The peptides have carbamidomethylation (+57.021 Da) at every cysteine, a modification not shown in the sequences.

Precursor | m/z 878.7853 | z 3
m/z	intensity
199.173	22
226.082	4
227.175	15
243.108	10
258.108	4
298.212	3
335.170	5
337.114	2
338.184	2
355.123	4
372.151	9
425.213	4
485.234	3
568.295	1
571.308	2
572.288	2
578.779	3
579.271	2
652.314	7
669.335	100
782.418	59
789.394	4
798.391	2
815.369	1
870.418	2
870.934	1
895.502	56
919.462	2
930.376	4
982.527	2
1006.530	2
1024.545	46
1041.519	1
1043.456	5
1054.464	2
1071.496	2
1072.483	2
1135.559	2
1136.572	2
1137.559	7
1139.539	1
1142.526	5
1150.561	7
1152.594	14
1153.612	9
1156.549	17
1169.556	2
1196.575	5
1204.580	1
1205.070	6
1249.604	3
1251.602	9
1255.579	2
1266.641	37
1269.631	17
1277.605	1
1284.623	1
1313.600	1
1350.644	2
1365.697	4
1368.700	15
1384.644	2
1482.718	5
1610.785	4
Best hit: IIANQEEKDDLVNQEILPFSYR
Certainty: 99%
Elemental formula: C117H184N30O39; Precursor error: +0.1 ppm; Share of listed intensity explained: 81%; Bond coverage: 15 of 21; Source protein: RSC complex subunit Rsc7 (SMACR_02795, A0A8S9A1W3); Protein positions: 227-248; Taxon: Sordaria macrospora; Precursor neutral mass: 2633.334 Da
Fragment ions:
mz,ion
227.175,b2
243.108,NQ internal
258.108,QE internal
298.212,b3
335.170,y5++
338.184,y2
372.151,NQE internal
425.213,y3
485.234,NQEI internal
568.295,y9-NH3++
572.288,y4
578.779,b10++
652.314,y5-NH3
669.335,y5
782.418,y6
798.391,b7
870.418,b15++
895.502,y7
1006.530,y8-H2O
1024.545,y8
1041.519,b9
1135.559,y9-NH3
1136.572,y9-NH3 isotope
1139.539,b10-NH3
1152.594,y9
1156.549,b10
1204.580,y20++
1249.604,y10-NH3
1251.602,b11-H2O
1266.641,y10
1269.631,b11
1365.697,y11
1368.700,b12
1482.718,b13
1610.785,b14

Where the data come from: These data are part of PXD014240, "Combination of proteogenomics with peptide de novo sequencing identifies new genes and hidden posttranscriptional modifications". organism=Sordaria macrospora. Proteins were cut into peptides with trypsin.